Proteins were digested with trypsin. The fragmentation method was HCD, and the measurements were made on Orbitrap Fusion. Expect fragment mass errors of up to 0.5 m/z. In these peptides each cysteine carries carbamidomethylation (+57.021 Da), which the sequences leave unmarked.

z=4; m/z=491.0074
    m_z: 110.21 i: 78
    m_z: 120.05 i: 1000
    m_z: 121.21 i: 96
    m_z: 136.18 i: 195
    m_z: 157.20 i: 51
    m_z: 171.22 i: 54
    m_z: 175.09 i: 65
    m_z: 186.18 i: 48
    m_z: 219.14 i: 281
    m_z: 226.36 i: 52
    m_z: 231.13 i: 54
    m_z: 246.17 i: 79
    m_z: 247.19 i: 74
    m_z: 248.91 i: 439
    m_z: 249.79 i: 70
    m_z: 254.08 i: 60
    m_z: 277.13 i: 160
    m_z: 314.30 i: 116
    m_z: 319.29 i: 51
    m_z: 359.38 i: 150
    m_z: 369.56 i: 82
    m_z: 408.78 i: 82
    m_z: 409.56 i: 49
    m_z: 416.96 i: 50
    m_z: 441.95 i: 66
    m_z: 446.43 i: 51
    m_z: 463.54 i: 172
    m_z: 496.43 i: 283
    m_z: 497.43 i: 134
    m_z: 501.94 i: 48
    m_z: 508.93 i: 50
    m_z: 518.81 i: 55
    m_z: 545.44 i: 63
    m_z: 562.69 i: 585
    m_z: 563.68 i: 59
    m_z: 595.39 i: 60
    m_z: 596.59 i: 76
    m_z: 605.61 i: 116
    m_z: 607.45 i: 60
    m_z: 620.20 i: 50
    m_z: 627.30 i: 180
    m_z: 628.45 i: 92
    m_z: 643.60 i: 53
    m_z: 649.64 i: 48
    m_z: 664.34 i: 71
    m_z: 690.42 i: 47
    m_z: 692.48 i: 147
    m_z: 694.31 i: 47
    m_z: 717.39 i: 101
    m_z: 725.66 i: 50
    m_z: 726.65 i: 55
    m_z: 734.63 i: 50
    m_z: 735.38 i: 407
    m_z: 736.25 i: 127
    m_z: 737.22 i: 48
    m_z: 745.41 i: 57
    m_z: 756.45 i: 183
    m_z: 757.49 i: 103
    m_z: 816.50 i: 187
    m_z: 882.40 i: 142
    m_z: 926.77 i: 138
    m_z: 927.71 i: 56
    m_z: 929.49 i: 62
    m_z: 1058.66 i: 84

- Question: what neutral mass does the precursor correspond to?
  From (m/z − 1.00728) × 4 we get 1960.000 Da.

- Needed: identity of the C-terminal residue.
  Arginine, i.e. R.

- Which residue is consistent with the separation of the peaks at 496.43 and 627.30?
  It works out to 130.87, which fits methionine (M) (residue mass 131.04).

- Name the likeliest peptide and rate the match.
  FEAARPSLYGLEMHLAR 0.99

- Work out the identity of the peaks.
  * 110.21 = immonium H
* 120.05 = immonium F
* 136.18 = immonium Y
* 157.20 = y1-H2O
* 175.09 = y1
* 246.17 = y2
* 248.91 = y4++
* 277.13 = b2
* 314.30 = y5++
* 359.38 = y3
* 496.43 = y4
* 545.44 = y9++
* 562.69 = y15+++
* 605.61 = y16+++
* 627.30 = y5
* 628.45 = y5 M+1
* 756.45 = y6
* 757.49 = y6 M+1
* 926.77 = y8
* 927.71 = y8 M+1

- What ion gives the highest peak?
  m/z 120.05 is immonium F: the immonium ion of phenylalanine.

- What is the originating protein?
  non-specific serine/threonine protein kinase (TK0001_1349, A0A2N9AKQ6), residues 354 to 370 (not unique: other genes encoding it, 1).

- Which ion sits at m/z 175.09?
  The ion y1 accounts for m/z 175.09: the last residue (R), charge 1+.

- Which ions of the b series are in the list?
  b2.